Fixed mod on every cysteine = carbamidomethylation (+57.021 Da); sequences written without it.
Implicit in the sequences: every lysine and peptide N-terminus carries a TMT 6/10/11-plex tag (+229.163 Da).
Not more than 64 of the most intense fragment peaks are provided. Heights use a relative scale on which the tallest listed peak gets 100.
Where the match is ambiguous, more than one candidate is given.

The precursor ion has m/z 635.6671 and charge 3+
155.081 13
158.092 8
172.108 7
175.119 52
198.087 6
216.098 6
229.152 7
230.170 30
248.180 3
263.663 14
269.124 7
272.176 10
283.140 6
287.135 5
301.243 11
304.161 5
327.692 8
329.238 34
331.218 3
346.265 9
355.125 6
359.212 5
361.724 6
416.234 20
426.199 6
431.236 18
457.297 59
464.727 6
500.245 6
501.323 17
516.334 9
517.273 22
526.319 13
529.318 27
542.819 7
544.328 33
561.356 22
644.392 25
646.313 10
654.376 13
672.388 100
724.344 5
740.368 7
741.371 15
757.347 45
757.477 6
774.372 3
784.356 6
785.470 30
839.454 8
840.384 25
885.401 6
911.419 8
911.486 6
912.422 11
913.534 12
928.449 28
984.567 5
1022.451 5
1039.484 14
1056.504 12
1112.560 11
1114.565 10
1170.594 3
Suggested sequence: VQSQLQAM[Oxidation]QENVER (90%)
Theoretical neutral mass: 1903.9625 Da
Mass error: +8.9 ppm
Intensity explained: 63%
Taxon: Homo sapiens
Neutral mass: 1903.979 Da
Residues the ladder does not order: N11-V12
Marked peaks: 158.092 y1-NH3, 175.119 y1, 198.087 int QS-H2O, 216.098 int QS, 230.170 intact tag, 287.135 y2-NH3, 301.243 a1, 304.161 y2, 329.238 b1, 457.297 b2, 500.245 y4-NH3, 516.334 a3, 517.273 y4, 526.319 b3-H2O, 544.328 b3, 644.392 a4, 646.313 y5, 654.376 b4-H2O, 672.388 b4, 757.347 y6-NH3, 757.477 a5, 774.372 y6, 785.470 b5, 913.534 b6, 928.449 y8-CH4SO, 984.567 b7, 1056.504 y9-CH4SO, 1114.565 b8-NH3

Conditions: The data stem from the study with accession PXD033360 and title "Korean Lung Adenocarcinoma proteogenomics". Taxonomy: Homo sapiens. The sample: material: lung tissue; clinical group: never-smoker lung adenocarcinoma without EGFR or ALK alteration; extract: tryptic peptides, high-pH reversed-phase fraction, global proteome; fraction: 6. Proteins were proteolysed with trypsin. Instrument: Q Exactive; fragmentation: HCD.